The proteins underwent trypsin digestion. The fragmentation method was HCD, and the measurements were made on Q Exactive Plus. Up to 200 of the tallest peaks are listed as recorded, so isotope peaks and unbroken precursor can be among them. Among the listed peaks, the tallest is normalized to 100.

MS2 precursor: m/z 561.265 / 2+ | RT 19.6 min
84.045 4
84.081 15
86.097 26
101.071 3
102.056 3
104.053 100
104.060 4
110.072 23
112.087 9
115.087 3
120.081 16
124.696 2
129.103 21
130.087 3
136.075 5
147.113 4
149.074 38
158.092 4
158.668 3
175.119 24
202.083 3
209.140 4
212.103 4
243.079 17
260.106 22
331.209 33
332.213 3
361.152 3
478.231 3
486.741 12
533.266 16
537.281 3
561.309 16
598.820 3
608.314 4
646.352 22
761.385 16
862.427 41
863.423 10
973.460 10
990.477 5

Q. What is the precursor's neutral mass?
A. The m/z less the proton mass (1.00728), all multiplied by 2, is 1120.515 Da.

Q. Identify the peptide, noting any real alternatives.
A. MQTDLSDGVR
Est. probability: 0.99

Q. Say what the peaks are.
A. 84.05 (immonium Q-NH3), 86.10 (immonium L/I), 101.07 (immonium Q), 104.05 (immonium M), 112.09 (immonium R-NH3), 158.09 (y1-NH3), 175.12 (y1), 243.08 (b2-NH3), 260.11 (b2), 331.21 (y3), 332.21 (y3 isotope), 361.15 (b3), 486.74 (y9-H2O++), 533.27 (y5), 646.35 (y6), 761.39 (y7), 862.43 (y8), 863.42 (y8 isotope), 973.46 (y9-NH3), 990.48 (y9)

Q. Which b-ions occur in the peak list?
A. b2 and b3.

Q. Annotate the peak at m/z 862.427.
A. m/z: 862.427 | Ion: y8 | Description: the last 8 residues (TDLSDGVR), charge 1+

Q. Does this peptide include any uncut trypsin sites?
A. No.